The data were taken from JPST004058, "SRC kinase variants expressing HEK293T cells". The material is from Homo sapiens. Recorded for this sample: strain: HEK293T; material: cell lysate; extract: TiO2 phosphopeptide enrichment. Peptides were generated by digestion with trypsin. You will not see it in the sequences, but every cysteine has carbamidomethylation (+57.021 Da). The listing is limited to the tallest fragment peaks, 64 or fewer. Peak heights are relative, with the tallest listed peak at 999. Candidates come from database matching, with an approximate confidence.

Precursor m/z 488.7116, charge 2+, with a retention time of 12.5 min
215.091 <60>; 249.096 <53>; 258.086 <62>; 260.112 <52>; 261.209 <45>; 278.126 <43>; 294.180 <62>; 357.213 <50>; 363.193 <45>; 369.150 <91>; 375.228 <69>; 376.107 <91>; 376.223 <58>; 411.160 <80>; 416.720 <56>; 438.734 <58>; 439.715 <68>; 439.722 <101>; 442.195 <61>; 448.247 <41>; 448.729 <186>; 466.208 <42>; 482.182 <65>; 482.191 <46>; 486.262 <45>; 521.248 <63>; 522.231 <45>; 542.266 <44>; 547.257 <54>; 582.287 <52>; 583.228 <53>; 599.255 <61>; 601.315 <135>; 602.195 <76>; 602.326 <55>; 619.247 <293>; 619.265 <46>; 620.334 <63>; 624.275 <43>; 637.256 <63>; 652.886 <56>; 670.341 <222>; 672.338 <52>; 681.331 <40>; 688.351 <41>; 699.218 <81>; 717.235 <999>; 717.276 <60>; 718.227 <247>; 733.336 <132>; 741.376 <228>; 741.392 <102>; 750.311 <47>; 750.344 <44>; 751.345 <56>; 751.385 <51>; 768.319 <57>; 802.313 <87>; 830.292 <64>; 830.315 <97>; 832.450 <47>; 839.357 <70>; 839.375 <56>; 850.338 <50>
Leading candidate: HAS(+79.97)PEDIK
Estimated probability: 99%
Modified residues: phosphorylation on S3
Chemical formula: C38H62N11O17P
Theoretical neutral mass: 975.4063 Da
Precursor mass error: +2.4 ppm
Explained intensity: 48%
Cleavages seen: 6 of 7
From protein: DnaJ homolog subfamily B member 6 (DNAJB6, O75190)
Organism: Homo sapiens
Order taken from the database: P4-E5
Annotated peaks:
- 717.235: b6
- 619.247: b6-98
- 741.376: y7-98
- 670.341: y6-98
- 601.315: y5
- 439.722: precursor-98^2
- 830.315: b7
- 376.107: b3
- 802.313: a7
- 699.218: b6-18
- 602.195: b5
- 839.357: y7
- 375.228: y3
- 768.319: y6
- 357.213: y3-18
- 750.311: y6-18
- 486.262: y4-18
- 278.126: b3-98